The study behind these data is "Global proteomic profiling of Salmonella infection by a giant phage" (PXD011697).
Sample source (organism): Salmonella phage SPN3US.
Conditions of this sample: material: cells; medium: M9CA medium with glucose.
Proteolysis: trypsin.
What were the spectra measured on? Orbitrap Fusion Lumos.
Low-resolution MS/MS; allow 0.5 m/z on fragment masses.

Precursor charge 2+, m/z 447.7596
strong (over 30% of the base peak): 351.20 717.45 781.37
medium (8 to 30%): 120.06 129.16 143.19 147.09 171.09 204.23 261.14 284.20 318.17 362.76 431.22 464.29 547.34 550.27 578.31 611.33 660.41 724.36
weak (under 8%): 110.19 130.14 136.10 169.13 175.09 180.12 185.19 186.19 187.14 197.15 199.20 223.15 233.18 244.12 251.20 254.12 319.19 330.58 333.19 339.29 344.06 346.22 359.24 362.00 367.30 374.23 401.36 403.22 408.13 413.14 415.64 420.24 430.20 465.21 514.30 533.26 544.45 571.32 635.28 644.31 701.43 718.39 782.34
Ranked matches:
- IGLM(ox)LFGK	99%
Chemical formula: C42H71N9O10S; Mass error: +0.2 ppm; Matched intensity: 53%; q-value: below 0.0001; Measured neutral mass: 893.505 Da; Order taken from the database: none
Ion assignments: {"y1": 147.09, "y2": 204.23, "y3": 351.20, "y4": 464.29, "y5": 611.33, "y6": 724.36, "y6++": 362.76, "y7": 781.37, "b2": 171.09, "b3": 284.20, "b4": 431.22, "b5": 544.45, "y1-H2O": 129.16, "y2-H2O": 186.19, "y3-H2O": 333.19, "b4-H2O": 413.14, "a2": 143.19, "a4": 403.22, "imm. F": 120.06, "y4 13C": 465.21, "y7 13C": 782.34}